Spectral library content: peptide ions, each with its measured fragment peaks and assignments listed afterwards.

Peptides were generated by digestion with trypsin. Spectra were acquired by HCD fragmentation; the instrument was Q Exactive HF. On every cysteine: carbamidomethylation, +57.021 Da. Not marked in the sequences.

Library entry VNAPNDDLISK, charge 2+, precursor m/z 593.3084
110.072	2
115.050	2
120.081	3
127.087	3
129.102	9 "y1-18"
130.087	5 "y1-17"
133.061	8
136.075	2
141.066	5
141.102	6 "AP-28 internal"
147.113	10 "y1"
152.461	2
157.134	6
158.092	13 "NA-28 internal"
167.055	2
167.081	2
167.093	5
169.097	17 "AP internal"
173.056	5
173.128	2
177.102	2
180.217	2
185.128	4
186.087	10 "NA internal"
186.124	9 "a2"
190.082	3
197.092	20 "b2-17"
199.180	5
200.104	2
212.103	7 "PN internal"
214.119	100 "b2"
216.133	3 "y2-18"
229.115	2
234.145	25 "y2"
239.095	9
240.134	7
267.146	3 "b3-18"
268.129	2 "b3-17"
285.009	14
285.156	19 "b3"
290.186	2
296.135	3
299.061	8
327.130	6 "PND internal"
337.187	4
345.102	3 "NDD internal"
347.228	8 "y3"
355.069	25
373.084	2
395.903	2
442.157	12 "PNDD internal"
451.235	49 "y8^2"
458.184	3 "NDDL internal"
460.313	6 "y4"
486.752	5 "y9^2"
494.310	2
495.182	2
527.242	5
538.216	2
555.242	17 "PNDDL internal"
575.341	5 "y5"
583.617	2
599.277	2
608.263	2
626.279	3
640.332	2
650.333	2
668.322	9 "PNDDLI internal"
690.366	5 "y6"
739.358	3
755.366	2
804.411	15 "y7"
881.469	2
883.450	4 "y8-18"
901.461	56 "y8"
972.496	18 "y9"
1066.216	2
1069.504	2
1086.537	6 "y10"
Estimated confidence: very strong, 99%